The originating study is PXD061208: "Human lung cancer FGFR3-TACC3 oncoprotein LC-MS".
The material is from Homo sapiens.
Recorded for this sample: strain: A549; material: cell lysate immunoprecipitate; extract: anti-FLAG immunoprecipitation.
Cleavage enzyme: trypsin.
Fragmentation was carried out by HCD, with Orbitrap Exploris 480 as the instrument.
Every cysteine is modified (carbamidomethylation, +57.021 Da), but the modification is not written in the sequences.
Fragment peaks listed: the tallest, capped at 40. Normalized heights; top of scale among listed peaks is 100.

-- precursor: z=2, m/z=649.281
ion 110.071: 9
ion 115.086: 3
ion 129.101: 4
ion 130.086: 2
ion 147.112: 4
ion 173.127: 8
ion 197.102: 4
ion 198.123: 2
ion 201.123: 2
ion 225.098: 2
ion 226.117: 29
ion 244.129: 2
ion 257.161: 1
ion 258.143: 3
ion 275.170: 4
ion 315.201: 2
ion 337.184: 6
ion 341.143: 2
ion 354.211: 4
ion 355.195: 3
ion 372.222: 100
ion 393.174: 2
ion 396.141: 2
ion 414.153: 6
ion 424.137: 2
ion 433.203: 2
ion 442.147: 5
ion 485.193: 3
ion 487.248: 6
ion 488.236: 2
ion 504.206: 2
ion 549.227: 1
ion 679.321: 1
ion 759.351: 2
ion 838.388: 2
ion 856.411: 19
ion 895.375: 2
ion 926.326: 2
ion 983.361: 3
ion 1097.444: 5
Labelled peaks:
mz,ion
110.071,imm H
129.101,y1-H2O
130.086,y1-NH3
147.112,y1
197.102,internal SH-CO
201.123,y2-NH3
225.098,internal SH
226.117,internal GPA
315.201,y3
341.143,internal ADGP
354.211,y4-H2O
355.195,y4-NH3
372.222,y4
414.153,a4
424.137,b4-H2O
442.147,b4
485.193,internal PGGSAD
487.248,y5
488.236,y11-H2O²⁺
856.411,y10
983.361,b11
Best candidate: GCSHPGGSADGPAK
Match confidence: 90%
Formula: C51H80N18O20S
Monoisotopic mass: 1296.5517 Da
Matched intensity: 80%
Bonds covered: 5 of 13
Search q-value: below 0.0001
Protein match: DNA repair protein complementing XP-C cells (XPC, Q01831)
Residues: 59-72
Neutral mass: 1296.547 Da
Order not fixed by the main ion series: G1-H4, P5-A9, P12-A13